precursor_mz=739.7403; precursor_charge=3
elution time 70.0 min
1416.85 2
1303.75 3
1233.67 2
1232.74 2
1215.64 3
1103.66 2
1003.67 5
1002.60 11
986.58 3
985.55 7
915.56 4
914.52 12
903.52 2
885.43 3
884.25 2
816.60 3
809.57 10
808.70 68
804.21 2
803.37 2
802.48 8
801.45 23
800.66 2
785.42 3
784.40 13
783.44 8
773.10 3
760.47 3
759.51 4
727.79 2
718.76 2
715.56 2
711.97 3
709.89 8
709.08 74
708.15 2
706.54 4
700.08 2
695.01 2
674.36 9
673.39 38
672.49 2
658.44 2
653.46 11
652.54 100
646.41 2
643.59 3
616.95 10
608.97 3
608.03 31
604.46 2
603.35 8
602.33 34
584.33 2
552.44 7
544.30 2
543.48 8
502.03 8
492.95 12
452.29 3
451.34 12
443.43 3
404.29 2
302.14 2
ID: [+304.2071]-VNQIGSVTEAIQAC[+47.9847]K[+304.2071]
Chance of being right: 90%
Intensity explained: 88%; From protein: Gamma-enolase (ENO2, P09104); Location: 344-358; Taxon: Homo sapiens; Measured neutral mass: 2216.199 Da; Residues whose order the peaks leave open: N2-Q3
Identified fragments:
404.29,b1
451.34,y1
452.29,y1+i
492.95,b7-18^2
502.03,b7^2
543.48,b8-18^2
552.44,b8^2
584.33,y2-18
602.33,y2
603.35,y2+i
608.03,b9-18^2 or y8^2
616.95,b9^2
646.41,b3
652.54,b10^2
673.39,y3
674.36,y3+i
700.08,b11-18^2
709.08,b11^2
759.51,b4
773.10,b12^2
783.44,y4-18
784.40,y4-17
785.42,y4-17+i
801.45,y4
802.48,y4+i
808.70,b13^2
816.60,b5
885.43,b6-18
903.52,b6
914.52,y5
915.56,y5+i
985.55,y6
986.58,y6+i
1002.60,b7
1003.67,b7+i
1103.66,b8
1215.64,y8
1232.74,b9
1233.67,b9+i
1303.75,b10
1416.85,b11

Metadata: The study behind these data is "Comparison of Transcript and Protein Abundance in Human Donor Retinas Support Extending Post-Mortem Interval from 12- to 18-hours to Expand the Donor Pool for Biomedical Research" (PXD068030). Biological source: Homo sapiens. Conditions of this sample: material: retina (macular punch inferior to fovea); mixed in multiplex: post-mortem interval 12 h and 18 h, 7 donors; fraction: high pH fraction 27% acetonitrile. Protease: trypsin. Instrument: Orbitrap Eclipse, CID. Fragment tolerance: 0.5 m/z.